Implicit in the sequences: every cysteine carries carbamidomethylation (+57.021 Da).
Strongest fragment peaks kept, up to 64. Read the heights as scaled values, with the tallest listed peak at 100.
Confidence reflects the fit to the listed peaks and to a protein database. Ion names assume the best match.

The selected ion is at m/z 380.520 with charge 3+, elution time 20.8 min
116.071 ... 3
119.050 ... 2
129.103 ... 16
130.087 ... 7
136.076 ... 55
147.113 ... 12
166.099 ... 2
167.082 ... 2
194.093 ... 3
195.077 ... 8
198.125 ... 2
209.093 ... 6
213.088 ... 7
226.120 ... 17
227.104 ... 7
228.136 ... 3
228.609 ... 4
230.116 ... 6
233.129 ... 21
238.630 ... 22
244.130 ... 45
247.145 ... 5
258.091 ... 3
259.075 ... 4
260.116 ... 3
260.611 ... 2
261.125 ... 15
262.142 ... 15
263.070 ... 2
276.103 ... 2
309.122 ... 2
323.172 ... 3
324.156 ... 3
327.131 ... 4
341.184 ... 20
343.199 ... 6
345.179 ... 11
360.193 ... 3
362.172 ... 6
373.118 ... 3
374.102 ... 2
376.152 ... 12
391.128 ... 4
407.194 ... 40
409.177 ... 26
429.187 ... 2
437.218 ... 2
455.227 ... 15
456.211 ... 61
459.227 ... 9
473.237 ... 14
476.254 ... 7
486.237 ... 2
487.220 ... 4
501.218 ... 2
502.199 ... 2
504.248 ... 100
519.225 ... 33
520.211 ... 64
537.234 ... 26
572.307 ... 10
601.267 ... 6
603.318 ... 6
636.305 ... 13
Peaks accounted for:
y1 +K	147.113
y2 +D	262.142
y3 +M[+15.9949]	409.177
y4 +Q	537.234
y5 +V	636.305
b2 +KD	244.130
b3 +P	341.184
b4 +Y	504.248
b5 +V	603.318
y1-H2O	129.103
y1-NH3	130.087
y3-CH4SO	345.179
y4-CH4SO	473.237
y4-H2O	519.225
y4-NH3	520.211
y4-H2O++	260.116
y4-NH3++	260.611
y5-CH4SO	572.307
b2-H2O	226.120
b2-NH3	227.104
b3-H2O	323.172
b3-NH3	324.156
b4-H2O	486.237
b4-NH3	487.220
a4	476.254
DP internal	213.088
VQ internal	228.136
PY-CO internal	233.129
PY internal	261.125
M[+15.9949]D internal	263.070
QM[+15.9949] internal	276.103
PYV internal	360.193
DPY internal	376.152
QM[+15.9949]D internal	391.128
imm(Y)	136.076
Ranked matches:
- KDPYVQM[+15.9949]DK	0.99
Molecular formula: C49H78N12O17S; Matched intensity: 72%; Bonds covered: 7 of 8; Observed mass: 1138.538 Da; Residues whose order the peaks leave open: K1-D2

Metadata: Source species: Homo sapiens. Protein digestion was performed with trypsin. Precursor fragmentation: HCD.